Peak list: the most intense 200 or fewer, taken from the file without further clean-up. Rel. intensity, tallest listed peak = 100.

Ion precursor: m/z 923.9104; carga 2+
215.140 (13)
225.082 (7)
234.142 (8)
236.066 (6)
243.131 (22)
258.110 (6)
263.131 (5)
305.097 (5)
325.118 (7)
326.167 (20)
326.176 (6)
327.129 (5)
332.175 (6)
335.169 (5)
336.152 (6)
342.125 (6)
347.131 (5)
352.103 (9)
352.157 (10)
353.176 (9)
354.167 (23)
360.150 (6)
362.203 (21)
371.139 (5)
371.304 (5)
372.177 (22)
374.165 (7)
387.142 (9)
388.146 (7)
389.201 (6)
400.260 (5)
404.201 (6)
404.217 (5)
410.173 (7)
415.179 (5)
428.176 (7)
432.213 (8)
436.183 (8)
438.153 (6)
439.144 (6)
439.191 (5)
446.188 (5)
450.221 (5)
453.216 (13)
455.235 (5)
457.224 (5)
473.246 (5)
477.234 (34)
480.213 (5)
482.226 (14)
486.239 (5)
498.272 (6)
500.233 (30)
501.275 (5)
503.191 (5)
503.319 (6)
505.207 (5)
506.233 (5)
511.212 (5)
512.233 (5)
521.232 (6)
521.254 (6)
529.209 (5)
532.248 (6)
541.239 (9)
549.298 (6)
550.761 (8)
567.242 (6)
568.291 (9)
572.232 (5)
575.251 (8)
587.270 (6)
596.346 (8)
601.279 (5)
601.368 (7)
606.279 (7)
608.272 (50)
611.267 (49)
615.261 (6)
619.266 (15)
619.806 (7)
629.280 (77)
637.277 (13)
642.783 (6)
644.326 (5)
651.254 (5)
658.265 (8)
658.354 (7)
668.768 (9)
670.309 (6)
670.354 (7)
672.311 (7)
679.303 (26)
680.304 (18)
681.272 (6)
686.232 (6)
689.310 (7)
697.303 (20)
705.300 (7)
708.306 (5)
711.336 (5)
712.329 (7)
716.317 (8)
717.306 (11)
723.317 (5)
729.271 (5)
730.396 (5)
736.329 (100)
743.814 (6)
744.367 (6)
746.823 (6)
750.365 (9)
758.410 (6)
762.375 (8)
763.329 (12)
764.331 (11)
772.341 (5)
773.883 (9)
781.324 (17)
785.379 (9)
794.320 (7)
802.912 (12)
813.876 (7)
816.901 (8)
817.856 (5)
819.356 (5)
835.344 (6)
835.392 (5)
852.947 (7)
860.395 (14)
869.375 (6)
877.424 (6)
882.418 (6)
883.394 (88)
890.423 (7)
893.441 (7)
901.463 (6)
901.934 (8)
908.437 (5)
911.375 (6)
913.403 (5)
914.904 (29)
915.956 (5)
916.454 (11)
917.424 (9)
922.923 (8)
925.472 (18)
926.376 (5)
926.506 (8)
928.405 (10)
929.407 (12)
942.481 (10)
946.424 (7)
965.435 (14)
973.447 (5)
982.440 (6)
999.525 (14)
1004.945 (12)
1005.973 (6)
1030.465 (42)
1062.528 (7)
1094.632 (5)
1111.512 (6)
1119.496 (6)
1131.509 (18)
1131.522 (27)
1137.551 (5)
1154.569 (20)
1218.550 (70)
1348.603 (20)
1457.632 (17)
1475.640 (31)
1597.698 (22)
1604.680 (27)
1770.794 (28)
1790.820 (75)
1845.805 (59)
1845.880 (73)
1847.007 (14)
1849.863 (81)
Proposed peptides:
- ELEQESTFFGAMDGASK - 99%
Molecular formula: C79H119N19O30S
Calculated mass: 1845.8091 Da
Explained intensity: 39%
Bonds covered: 13 of 16
Measured neutral mass: 1845.806 Da
Residues the ladder does not order: E1-L2, G14-A15, S16-K17
Peak assignments: 736.329 y_8, 883.394 y_9, 629.280 b_5, 1218.550 y_12, 608.272 y_6, 611.267 b_5-H2O, 1030.465 y_10, 477.234 y_5, 1475.640 y_14, 500.233 b_4, 914.904 parent-H2O 2+, 1604.680 y_15, 679.303 y_7, 354.167 b_3-H2O, 372.177 b_3, 243.131 b_2, 362.203 y_4, 1131.509 y_11, 680.304 y_7 13C, 1457.632 y_14-H2O, 482.226 b_4-H2O, 215.140 a_2, 453.216 internal TFFG, 716.317 b_6, 234.142 y_2, 946.424 b_8-H2O, 794.320 y_15-NH3 2+, 258.110 internal EQ, 336.152 internal STF, 360.150 y_8-NH3 2+, 1111.512 b_9, 446.188 internal QEST, 601.279 a_5

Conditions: Origin (species): Caulobacter vibrioides NA1000. The peptides come from proteins digested with trypsin. MS instrument: timsTOF Pro.